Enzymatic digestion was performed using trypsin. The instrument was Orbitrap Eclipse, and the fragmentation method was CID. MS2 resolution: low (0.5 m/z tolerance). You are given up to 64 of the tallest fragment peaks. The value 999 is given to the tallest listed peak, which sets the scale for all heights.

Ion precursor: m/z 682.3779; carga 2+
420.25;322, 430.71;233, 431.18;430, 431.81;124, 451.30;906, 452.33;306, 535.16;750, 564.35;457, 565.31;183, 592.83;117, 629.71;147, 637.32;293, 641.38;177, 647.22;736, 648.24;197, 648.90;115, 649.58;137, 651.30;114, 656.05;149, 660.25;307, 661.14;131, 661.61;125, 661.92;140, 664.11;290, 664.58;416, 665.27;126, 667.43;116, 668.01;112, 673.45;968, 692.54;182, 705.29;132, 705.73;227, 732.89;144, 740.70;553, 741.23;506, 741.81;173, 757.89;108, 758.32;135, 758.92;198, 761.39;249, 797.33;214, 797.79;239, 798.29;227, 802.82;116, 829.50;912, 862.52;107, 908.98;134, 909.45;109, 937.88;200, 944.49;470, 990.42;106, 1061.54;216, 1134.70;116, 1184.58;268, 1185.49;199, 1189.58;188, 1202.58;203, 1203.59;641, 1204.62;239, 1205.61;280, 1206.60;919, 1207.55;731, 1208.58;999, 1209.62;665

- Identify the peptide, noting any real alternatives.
  (tmtpro)-DDLLTQAGAR (high)

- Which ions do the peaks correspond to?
  y8 at 829.50 | y9 at 944.49 | b1 at 420.25 | b2 at 535.16 | b4 at 761.39 | b5 at 862.52 | b6 at 990.42 | b7 at 1061.54 | b9 at 1189.58 | prec-18^2 at 673.45

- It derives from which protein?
  Transcriptional regulator, TetR family (KY5_1568c, A0A291Q509), residues 52 to 61.